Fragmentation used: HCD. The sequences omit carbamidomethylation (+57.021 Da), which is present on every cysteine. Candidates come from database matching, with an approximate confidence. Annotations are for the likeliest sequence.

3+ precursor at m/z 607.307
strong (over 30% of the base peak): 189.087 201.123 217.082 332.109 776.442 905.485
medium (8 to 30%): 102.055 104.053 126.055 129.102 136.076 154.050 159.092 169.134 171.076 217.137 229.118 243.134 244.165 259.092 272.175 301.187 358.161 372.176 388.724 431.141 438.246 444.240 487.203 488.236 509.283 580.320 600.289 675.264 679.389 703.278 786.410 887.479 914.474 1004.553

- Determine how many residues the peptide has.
  17 residues in total.

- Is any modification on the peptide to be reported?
  No, none to report.

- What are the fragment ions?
  102.055 (imm. E) | 129.102 (y(1)-H2O) | 189.087 (a(2)) | 201.123 (int. DI-CO) | 217.082 (b(2)) | 229.118 (int. DI) | 243.134 (int. IE) | 244.165 (y(2)) | 259.092 (int. EE) | 301.187 (y(3)) | 332.109 (b(3)) | 358.161 (int. EDI) | 372.176 (int. IEE) | 388.724 (y(8)^2+) | 438.246 (y(4)) | 444.240 (y(9)-H2O^2+) | 487.203 (int. EDIE) | 509.283 (y(5)) | 580.320 (y(6)) | 679.389 (y(7)) | 703.278 (b(6)) | 776.442 (y(8)) | 887.479 (y(9)-H2O) | 905.485 (y(9)) | 1004.553 (y(10))

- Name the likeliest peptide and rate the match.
  SEDIEELVEPVAAHGPK
Confidence in the match: 99%